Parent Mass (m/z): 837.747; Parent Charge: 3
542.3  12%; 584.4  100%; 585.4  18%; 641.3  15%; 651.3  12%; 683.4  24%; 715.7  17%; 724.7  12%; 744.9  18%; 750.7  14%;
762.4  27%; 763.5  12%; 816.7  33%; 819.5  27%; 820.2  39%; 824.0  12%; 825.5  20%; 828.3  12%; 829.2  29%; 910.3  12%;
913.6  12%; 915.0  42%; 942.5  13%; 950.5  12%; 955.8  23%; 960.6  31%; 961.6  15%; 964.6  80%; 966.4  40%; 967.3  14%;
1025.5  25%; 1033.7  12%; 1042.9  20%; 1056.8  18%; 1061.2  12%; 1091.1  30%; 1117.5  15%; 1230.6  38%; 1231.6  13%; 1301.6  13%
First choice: VTIIDSGN[+0.9840]GESGVSSM[+15.9949]GGYVPGVLAK, 65%
Assigned peaks: 584.4 -> y6 | 683.4 -> y7 | 960.6 -> y10 | 641.3 -> y13^2 | 913.6 -> y19^2 | 1042.9 -> y22^2 | 542.3 -> b5 | 1230.6 -> b13 | 915.0 -> b19^2 | 964.6 -> b20^2 | 1091.1 -> b23^2 | 585.4 -> y6 M+1 | 961.6 -> y10 M+1 | 1231.6 -> b13 M+1

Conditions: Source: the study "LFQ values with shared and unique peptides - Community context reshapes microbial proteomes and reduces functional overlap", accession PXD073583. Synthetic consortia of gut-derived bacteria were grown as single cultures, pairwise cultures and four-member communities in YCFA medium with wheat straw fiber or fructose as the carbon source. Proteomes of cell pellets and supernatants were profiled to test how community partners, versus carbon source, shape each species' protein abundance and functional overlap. Recorded for this sample: medium: YCFA medium. Proteins were cut into peptides with trypsin. Fragmentation mode: CID. Fragment masses are of low resolution, good to about 0.5 m/z.